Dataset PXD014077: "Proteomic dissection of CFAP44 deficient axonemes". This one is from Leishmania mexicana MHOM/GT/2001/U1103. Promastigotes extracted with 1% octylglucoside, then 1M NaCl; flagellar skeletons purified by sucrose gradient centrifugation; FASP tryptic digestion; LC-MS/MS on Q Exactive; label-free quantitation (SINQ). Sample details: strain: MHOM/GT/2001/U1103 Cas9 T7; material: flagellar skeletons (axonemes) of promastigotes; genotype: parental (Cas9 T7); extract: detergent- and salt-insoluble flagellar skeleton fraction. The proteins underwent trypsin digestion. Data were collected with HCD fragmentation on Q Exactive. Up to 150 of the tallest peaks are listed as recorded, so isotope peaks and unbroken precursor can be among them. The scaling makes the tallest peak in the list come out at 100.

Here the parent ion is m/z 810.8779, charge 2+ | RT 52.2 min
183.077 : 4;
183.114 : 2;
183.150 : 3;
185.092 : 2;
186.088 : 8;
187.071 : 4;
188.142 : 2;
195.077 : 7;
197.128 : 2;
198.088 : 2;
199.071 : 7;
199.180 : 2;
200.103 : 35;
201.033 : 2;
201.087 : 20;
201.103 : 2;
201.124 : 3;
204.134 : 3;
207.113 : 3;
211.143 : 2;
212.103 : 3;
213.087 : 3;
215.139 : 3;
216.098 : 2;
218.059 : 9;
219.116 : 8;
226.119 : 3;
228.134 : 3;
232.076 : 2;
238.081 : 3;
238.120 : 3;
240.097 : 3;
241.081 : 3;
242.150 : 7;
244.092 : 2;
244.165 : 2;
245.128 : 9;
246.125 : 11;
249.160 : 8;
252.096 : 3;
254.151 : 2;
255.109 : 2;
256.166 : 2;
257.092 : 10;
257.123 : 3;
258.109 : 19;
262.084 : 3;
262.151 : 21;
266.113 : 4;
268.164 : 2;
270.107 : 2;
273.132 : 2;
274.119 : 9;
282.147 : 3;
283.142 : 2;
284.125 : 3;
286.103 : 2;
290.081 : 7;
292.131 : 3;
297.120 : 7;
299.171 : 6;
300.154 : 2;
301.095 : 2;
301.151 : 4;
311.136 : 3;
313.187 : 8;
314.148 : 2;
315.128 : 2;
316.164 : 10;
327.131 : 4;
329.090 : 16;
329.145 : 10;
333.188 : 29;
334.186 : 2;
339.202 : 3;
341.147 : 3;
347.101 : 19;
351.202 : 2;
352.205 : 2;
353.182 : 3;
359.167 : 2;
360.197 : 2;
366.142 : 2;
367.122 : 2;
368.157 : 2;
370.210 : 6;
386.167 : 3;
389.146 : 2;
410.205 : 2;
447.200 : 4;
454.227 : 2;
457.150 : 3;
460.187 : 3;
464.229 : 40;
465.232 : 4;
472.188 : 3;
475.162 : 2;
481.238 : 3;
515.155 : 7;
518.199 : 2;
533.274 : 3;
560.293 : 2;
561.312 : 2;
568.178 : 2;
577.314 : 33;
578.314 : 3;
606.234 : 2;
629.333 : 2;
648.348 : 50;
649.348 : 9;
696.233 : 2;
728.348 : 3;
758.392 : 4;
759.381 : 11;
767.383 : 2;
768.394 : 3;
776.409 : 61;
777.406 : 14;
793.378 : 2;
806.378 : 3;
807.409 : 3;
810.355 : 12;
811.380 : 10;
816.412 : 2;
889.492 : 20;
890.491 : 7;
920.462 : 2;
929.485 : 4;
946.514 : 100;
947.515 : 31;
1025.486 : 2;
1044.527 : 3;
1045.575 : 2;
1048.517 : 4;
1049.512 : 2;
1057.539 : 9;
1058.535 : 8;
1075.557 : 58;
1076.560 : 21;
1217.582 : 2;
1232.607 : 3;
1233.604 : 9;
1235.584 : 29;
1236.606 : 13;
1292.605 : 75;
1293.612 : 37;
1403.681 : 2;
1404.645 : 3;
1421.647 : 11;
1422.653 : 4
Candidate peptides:
  AGAEGC[Carbamidomethyl]EGLQALMASR 99%
Calculated mass: 1619.7396 Da
Bonds covered: 12 of 15
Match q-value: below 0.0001
From protein: Uncharacterized protein (LMXM_10_0280, E9AN38)
Organism: Leishmania mexicana
Residues the ladder does not order: A1-A3, S15-R16
Explained peaks: 262.151 y2 +SR, 333.188 y3 +A, 464.229 y4 +M, 577.314 y5 +L, 648.348 y6 +A, 776.409 y7 +Q, 889.492 y8 +L, 946.514 y9 +G, 1075.557 y10 +E, 1235.584 y11 +C[Carbamidomethyl], 1292.605 y12 +G, 1421.647 y13 +E, 200.103 b3 +AGA, 329.145 b4 +E, 386.167 b5 +G, 245.128 y2-NH3, 316.164 y3-NH3, 447.200 y4-NH3, 758.392 y7-H2O, 759.381 y7-NH3, 929.485 y9-NH3, 1057.539 y10-H2O, 1217.582 y11-H2O, 311.136 b4-H2O, 368.157 b5-H2O, 301.151 a4, 183.077 internal AE-H2O, 187.071 internal EG, 201.087 internal AE, 218.059 internal GC[Carbamidomethyl], 240.097 internal GAE-H2O, 242.150 internal LQ, 258.109 internal GAE, 262.084 internal C[Carbamidomethyl]E-CO, 282.147 internal EGL-H2O, 290.081 internal C[Carbamidomethyl]E, 299.171 internal GLQ, 300.154 internal EGL, 313.187 internal LQA, 315.128 internal GAEG, 329.090 internal EGC[Carbamidomethyl]-H2O, 347.101 internal EGC[Carbamidomethyl], 370.210 internal GLQA, 460.187 internal C[Carbamidomethyl]EGL, 201.103 b3 isotope, 465.232 y4 isotope, 578.314 y5 isotope, 649.348 y6 isotope, 777.406 y7 isotope, 890.491 y8 isotope, 947.515 y9 isotope, 1058.535 y10-H2O isotope, 1076.560 y10 isotope, 1293.612 y12 isotope, 1422.653 y13 isotope